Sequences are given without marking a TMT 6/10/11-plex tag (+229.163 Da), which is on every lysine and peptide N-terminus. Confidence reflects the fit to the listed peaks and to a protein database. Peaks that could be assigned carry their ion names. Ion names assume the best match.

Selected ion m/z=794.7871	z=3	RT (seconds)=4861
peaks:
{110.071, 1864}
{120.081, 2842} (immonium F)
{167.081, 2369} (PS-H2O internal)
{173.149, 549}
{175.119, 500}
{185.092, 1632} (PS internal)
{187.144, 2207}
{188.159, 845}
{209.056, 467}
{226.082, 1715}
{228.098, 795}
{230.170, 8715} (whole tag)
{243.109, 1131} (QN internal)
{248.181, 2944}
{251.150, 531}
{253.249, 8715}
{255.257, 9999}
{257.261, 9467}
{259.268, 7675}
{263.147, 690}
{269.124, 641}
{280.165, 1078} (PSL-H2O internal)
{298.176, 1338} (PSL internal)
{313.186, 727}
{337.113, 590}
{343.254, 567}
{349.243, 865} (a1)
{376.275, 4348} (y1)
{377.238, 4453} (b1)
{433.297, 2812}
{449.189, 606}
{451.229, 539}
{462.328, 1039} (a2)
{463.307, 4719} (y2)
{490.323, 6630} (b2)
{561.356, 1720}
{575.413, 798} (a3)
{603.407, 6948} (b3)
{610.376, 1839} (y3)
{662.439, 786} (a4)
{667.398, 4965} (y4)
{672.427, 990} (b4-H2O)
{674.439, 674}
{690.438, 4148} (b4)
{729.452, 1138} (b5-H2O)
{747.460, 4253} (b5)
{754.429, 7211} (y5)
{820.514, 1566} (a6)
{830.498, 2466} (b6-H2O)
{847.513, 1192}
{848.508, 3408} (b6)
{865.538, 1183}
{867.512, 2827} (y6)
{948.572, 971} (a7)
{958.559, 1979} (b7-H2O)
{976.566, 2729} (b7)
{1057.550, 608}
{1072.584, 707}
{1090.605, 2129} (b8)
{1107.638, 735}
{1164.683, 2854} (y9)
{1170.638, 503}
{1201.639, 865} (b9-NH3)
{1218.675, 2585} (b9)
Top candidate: FLLSGTQNQPSLLSGFSK
Estimated confidence: very high, 99%
PTMs: only the fixed ones
Theoretical neutral mass: 2381.3360 Da
Matched intensity: 61%
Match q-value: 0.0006
Observed mass: 2381.339 Da
Cleavage: one end was not made by the enzyme
Order not fixed by the main ion series: P10-L12

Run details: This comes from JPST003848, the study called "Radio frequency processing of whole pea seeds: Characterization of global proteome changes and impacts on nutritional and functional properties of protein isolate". Taxon: Lathyrus oleraceus subsp. oleraceus. Recorded for this sample: material: seed protein isolate. The proteins were cleaved with trypsin. Spectrometer: Q Exactive.